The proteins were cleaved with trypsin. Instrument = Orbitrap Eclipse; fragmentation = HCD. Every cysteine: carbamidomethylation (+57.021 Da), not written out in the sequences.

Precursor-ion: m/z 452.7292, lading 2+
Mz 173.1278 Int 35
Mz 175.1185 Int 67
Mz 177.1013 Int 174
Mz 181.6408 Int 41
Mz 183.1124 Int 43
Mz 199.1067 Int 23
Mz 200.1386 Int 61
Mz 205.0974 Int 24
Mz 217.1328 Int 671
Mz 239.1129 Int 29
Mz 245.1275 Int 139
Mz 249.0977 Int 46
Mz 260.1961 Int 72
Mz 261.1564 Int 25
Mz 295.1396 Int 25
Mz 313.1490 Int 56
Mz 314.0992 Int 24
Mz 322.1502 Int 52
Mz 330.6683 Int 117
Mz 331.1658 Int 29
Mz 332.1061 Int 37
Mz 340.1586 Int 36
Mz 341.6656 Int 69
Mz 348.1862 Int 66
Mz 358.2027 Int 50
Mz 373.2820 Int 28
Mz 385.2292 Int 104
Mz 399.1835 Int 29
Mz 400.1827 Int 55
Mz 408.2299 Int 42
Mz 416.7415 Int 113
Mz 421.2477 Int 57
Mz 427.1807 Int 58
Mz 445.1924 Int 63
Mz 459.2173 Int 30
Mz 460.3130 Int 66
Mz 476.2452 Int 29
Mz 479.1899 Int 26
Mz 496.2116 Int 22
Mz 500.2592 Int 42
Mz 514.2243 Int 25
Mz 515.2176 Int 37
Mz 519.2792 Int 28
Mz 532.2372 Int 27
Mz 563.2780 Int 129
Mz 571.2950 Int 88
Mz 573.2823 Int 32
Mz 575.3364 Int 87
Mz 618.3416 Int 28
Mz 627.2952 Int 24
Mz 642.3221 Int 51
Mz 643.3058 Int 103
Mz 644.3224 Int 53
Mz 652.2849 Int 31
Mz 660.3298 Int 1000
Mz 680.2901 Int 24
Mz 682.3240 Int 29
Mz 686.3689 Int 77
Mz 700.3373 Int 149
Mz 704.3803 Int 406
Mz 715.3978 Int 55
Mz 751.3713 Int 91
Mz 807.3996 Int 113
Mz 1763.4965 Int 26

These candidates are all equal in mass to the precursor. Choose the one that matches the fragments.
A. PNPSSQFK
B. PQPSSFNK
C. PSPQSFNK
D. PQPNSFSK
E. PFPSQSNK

E - PFPSQSNK. Matched b and y ions: 1 for A, 3 for B, 3 for C, 1 for D and 8 for E.

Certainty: secure
Matched peaks:
mz,ion
261.1564,y2
348.1862,y3
476.2452,y4
563.2780,y5
660.3298,y6
330.6683,y6++
807.3996,y7
245.1275,b2
459.2173,y4-NH3
642.3221,y6-H2O
643.3058,y6-NH3
217.1328,a2
295.1396,internal PSQ-H2O
313.1490,internal PSQ
400.1827,internal PSQS
514.2243,internal PSQSN